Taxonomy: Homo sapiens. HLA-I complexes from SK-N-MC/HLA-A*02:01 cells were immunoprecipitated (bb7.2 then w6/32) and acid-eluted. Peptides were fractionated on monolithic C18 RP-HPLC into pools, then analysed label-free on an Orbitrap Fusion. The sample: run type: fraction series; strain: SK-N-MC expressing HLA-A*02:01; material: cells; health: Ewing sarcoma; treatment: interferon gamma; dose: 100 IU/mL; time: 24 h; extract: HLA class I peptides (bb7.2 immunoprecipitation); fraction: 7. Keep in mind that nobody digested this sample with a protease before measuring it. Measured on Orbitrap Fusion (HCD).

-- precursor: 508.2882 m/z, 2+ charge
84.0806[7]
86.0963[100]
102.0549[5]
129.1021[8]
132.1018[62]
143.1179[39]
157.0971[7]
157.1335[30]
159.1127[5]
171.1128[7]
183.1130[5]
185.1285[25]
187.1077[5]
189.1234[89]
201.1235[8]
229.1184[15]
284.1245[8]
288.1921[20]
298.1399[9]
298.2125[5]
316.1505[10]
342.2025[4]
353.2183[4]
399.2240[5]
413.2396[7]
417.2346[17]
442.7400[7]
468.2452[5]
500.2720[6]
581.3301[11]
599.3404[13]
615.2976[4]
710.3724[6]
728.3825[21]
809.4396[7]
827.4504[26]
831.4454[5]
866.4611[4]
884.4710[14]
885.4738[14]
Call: ALLDSVEVGL, high, 99%
Modifications: none; Molecular formula: C45H78N10O16; Explained intensity: 88%; Observed mass: 1014.562 Da; Residues whose order the peaks leave open: A1-L2
What each peak is: 132.10: y1+ | 189.12: y2+ | 288.19: y3+ | 417.23: y4+ | 831.45: y8+ | 185.13: b2+ | 298.21: b3+ | 413.24: b4+ | 500.27: b5+ | 599.34: b6+ | 728.38: b7+ | 827.45: b8+ | 884.47: b9+ | 171.11: y2-H2O+ | 399.22: y4-H2O+ | 581.33: b6-H2O+ | 710.37: b7-H2O+ | 809.44: b8-H2O+ | 866.46: b9-H2O+ | 157.13: a2+ | 129.10: internal VG-CO | 157.10: internal VG | 159.11: internal SV-CO | 187.11: internal SV | 201.12: internal LD-CO | 229.12: internal LD | 298.14: internal LDS-H2O | 316.15: internal LDS | 342.20: internal LLD | 86.10: Imm-L/I | 102.05: Imm-E | 885.47: b9+ M+1